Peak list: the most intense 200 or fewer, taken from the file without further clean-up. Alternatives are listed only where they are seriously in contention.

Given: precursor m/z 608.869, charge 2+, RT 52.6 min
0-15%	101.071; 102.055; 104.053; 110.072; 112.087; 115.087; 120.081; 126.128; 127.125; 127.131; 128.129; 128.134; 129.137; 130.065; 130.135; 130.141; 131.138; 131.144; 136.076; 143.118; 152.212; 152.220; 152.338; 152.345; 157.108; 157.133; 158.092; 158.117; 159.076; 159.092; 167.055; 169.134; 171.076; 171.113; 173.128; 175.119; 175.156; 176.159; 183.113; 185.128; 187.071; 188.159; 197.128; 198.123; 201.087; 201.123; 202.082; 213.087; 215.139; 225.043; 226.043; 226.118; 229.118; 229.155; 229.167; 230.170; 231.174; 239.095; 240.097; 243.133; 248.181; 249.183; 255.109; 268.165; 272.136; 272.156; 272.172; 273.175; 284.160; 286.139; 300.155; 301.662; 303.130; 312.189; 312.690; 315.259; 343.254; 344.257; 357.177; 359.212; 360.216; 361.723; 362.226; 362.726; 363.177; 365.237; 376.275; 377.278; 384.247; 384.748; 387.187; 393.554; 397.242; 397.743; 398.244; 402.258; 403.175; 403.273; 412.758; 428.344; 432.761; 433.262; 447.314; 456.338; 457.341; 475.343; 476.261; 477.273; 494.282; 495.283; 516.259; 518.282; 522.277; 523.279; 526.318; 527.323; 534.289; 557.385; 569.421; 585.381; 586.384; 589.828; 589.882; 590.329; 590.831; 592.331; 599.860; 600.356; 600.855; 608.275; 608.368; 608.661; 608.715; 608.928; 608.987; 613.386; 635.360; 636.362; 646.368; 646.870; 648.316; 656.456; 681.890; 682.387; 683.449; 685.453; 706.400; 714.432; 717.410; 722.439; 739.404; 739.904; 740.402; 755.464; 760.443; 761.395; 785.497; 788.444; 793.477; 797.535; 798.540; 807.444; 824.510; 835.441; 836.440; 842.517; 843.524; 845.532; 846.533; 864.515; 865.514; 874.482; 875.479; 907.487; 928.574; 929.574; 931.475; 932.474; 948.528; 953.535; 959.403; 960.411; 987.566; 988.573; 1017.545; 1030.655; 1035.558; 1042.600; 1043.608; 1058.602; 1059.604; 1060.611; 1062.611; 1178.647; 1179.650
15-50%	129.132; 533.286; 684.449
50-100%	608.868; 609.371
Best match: [TMT6plex]-IILDLMNR
Est. probability: 99%
Modifications: a TMT 6/10/11-plex tag on the N-terminus; Formula: C51[13C]4H98N13[15N]O14S; Matched intensity: 55%; Bond coverage: 7 of 7; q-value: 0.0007; Source protein: HDOD domain-containing protein (DQK91_00545, A0A6P1ZPL7); Location: 153-160; Organism: Oceanidesulfovibrio marinus; Observed mass: 1215.723 Da
Peak identities:
Imm-M	104.053
Imm-R-17	112.087
reporter	126.128
reporter	127.125
reporter	127.131
reporter	128.129
reporter	128.134
reporter	129.132
reporter	129.137
reporter	130.135
reporter	130.141
reporter	131.138
reporter	131.144
y1-18	157.108
y1-17	158.092
y1	175.119
cleaved tag	230.170
cleaved tag+i	231.174
y2-17	272.136
a1	315.259
b1	343.254
b1+i	344.257
y3-17	403.175
a2	428.344
b2	456.338
b2+i	457.341
y4-17	516.259
y4	533.286
y4+i	534.289
b3	569.421
precursor-18(2+)	599.860
precursor-17(2+)	600.356
precursor-17(2+)+i	600.855
precursor(2+)	608.868
precursor(2+)+i	609.371
y5	648.316
a4	656.456
b4	684.449
b4+i	685.453
y6	761.395
b5	797.535
b5+i	798.540
y7	874.482
y7+i	875.479
b6	928.574
b6+i	929.574

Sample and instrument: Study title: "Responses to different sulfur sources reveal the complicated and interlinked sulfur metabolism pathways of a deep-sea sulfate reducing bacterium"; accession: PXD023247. This sample is of Oceanidesulfovibrio marinus origin. Experimental condition: run type: fraction series; strain: CS1; material: cells. The digesting enzyme was trypsin. MS2 spectra: HCD, acquired on Q Exactive Plus.